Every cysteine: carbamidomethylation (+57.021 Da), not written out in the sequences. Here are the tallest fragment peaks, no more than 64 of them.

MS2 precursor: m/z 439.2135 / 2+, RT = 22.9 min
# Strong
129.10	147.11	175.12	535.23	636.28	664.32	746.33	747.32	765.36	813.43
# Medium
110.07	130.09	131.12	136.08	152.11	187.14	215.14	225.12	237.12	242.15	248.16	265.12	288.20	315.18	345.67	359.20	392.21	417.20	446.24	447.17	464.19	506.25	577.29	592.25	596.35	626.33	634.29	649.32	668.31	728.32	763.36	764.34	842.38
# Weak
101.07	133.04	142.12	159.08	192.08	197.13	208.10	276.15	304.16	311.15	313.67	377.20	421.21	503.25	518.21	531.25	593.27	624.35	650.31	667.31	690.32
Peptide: LQTACER
Posterior probability: 99%
Mods: only the fixed ones; Molecular formula: C34H60N12O13S; Calculated monoisotopic mass: 876.4124 Da; Backbone bonds with an ion: 6 of 6; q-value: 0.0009; Protein: Uncharacterized protein (g.27094, A0A1B6F5Q6); Measured neutral mass: 876.412 Da; Stretches of unproven order: none
Explained peaks:
| m/z | ion |
|---|---|
| 101.07 | immonium Q |
| 133.04 | immonium C(cam) |
| 175.12 | y1 |
| 225.12 | b2-17 |
| 242.15 | b2 |
| 304.16 | y2 |
| 447.17 | y3-17 |
| 464.19 | y3 |
| 535.23 | y4 |
| 636.28 | y5 |
| 746.33 | y6-18 |
| 747.32 | y6-17 |
| 764.34 | y6 |
Apparently also in the isolation window: LTSAEETK (2+, m/z 439.73): y1 147.11, b2 215.14, y2 248.16, y3 377.20, y4 506.25, y5 577.29, y6 664.32, y7 765.36

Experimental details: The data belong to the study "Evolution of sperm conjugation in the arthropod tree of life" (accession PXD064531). Experimental condition: organism: Cuerna striata; material: spermatostyles (pooled from several males); extract: SDS-PAGE gel slice, in-gel tryptic digest; fraction: gel slice 2. Proteolytic enzyme: trypsin. Instrument used: Orbitrap Fusion Lumos.